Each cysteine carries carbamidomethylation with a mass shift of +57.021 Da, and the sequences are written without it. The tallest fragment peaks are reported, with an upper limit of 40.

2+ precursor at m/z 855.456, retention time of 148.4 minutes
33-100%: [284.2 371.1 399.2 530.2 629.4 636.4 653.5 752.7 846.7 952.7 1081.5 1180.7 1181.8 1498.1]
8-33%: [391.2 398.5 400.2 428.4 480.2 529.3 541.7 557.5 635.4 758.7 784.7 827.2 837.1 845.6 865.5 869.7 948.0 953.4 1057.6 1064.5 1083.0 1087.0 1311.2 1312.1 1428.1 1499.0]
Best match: [Gln->pyro-Glu]-QSSLMVESLVQKLAHG
Match probability: 0.99
Molecular formula: C74H124N20O24S
Backbone bonds with an ion: 9 of 15
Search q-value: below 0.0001
Species: Escherichia coli
Observed mass: 1708.897 Da
Order not shown by the fragments: Q1-L4, Q11-L13, H15-G16
Peak labels: 399.2 (b4), 1081.5 (y10), 530.2 (b5), 952.7 (y9), 629.4 (b6), 1180.7 (y11), 653.5 (y6), 752.7 (y7), 284.2 (y3), 846.7 (prec-H2O^2), 1498.1 (b14), 635.4 (y6-H2O), 400.2 (b4 M+1), 758.7 (b7), 865.5 (y8), 1057.6 (b10), 1499.0 (b14 M+1), 845.6 (b8), 1064.5 (y10-NH3), 541.7 (y10^2)

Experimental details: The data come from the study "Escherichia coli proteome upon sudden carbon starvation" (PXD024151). Derived from Escherichia coli. Conditions of this sample: material: cells. The proteins underwent trypsin digestion. Instrument: LTQ Orbitrap Elite, CID. Fragments were measured at unit resolution, so match them within 0.5 m/z.